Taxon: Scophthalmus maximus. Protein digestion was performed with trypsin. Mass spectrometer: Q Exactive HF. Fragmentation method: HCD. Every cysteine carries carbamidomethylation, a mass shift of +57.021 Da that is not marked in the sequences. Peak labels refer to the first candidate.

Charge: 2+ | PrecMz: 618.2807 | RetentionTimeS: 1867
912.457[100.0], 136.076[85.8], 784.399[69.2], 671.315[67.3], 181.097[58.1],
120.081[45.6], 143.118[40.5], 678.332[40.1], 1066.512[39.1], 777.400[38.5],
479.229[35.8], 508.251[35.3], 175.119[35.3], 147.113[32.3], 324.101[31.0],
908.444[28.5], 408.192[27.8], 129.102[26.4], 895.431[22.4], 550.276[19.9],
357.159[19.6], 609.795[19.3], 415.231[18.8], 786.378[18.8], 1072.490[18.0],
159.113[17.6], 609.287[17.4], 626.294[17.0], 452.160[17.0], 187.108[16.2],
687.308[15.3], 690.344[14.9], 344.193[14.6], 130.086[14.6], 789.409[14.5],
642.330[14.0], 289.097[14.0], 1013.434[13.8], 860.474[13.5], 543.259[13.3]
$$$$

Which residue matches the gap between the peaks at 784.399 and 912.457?
The spacing comes out at 128.058. That corresponds to glutamine (Q), residue mass 128.059.

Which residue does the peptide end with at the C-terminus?
R, that is, arginine.

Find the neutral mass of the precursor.
The m/z less the proton mass (1.00728), all multiplied by 2, is 1234.547 Da.

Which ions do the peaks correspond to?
{"175.119": "y1", "508.251": "y4", "671.315": "y5", "784.399": "y6", "912.457": "y7", "1072.490": "y8", "324.101": "b2", "452.160": "b3", "895.431": "y7-NH3", "289.097": "internal CQ", "120.081": "immonium F", "136.076": "immonium Y"}

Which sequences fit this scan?
1) YCQLYAFDR - very high, 99%
Probable second peptide in the scan: VSPVCVAETGDNFAGGM(+15.99)K (3+), giving y1 147.113, b2 187.108, y4 408.192, y5 479.229, b5 543.259, y6 626.294, b6 642.330, y10 1013.434